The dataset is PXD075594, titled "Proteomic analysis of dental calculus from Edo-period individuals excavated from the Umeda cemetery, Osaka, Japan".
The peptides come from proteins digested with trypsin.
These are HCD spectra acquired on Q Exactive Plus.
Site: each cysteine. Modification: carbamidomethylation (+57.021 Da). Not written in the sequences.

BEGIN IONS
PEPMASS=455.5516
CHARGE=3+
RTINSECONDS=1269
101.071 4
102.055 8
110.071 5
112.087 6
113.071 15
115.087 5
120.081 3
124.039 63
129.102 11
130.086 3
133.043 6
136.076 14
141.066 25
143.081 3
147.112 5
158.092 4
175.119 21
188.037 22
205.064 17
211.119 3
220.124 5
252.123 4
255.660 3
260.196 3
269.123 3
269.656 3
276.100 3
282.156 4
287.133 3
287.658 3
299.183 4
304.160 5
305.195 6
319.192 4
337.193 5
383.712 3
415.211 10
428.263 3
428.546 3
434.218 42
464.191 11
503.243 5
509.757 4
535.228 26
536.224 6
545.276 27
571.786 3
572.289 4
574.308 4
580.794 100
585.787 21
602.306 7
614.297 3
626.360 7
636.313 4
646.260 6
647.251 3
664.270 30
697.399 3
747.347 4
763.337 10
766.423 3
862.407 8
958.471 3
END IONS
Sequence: GM(ox)AARVVEACER
How sure: 0.99
Precursor error: -0.5 ppm | Explained intensity: 61% | Bond coverage: 10 of 11 | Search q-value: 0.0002 | Measured neutral mass: 1363.633 Da | Order taken from the database: G1-M2
Peak assignments: y1 (175.12) | y2 (304.16) | y3 (464.19) | y4 (535.23) | y5 (664.27) | y6 (763.34) | y7 (862.41) | y8^2 (509.76) | y9^2 (545.28) | y10^2 (580.79) | b2 (205.06) | b3 (276.10) | b5 (503.24) | b5^2 (252.12) | b6 (602.31) | y1-17 (158.09) | y2-17 (287.13) | y5-18 (646.26) | y10-18^2 (571.79) | b2-64 (141.07) | b8-64 (766.42) | a6 (574.31) | prec-64^3 (434.22) | int. AA-28 (115.09) | int. AA (143.08) | int. AAR (299.18) | imm. E (102.06) | imm. R-17 (112.09) | imm. C(cam) (133.04) | y10-18^2 isotope (572.29)